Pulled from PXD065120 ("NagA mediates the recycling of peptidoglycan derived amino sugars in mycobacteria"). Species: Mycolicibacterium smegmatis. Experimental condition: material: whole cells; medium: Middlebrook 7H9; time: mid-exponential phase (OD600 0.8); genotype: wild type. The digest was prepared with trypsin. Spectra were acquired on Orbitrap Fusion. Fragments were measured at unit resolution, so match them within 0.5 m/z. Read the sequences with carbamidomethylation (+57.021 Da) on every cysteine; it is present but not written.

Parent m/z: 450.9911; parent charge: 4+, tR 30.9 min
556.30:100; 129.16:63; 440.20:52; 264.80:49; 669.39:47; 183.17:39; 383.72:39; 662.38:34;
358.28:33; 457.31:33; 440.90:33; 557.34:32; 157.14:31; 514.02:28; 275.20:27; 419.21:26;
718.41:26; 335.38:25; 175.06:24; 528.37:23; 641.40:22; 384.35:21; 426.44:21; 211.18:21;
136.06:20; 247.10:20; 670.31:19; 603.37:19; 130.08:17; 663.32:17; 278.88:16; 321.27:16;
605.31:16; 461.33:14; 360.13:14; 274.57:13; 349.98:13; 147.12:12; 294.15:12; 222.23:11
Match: FRDHIPLM(+15.99)IGGSGEKK
Confidence: confident, 99%
PTMs: oxidation on M8
Molecular formula: C79H129N23O23S
Monoisotopic mass: 1799.9352 Da
Explained intensity: 54%
Backbone bonds with an ion: 11 of 15
Protein's organism: Mycolicibacterium smegmatis
Precursor neutral mass: 1799.935 Da
Order taken from the database: F1-D3, G11-S12, G13-E14
Ions assigned:
y1 147.12
y2 275.20
y4 461.33
y6 605.31
y7 662.38
b3 419.21
b4 556.30
b4^2 278.88
b5 669.39
b5^2 335.38
b6^2 383.72
b7^2 440.20
b8^2 514.02
y1-H2O 129.16
a5 641.40
b4 13C 557.34
y7 13C 663.32
b5 13C 670.31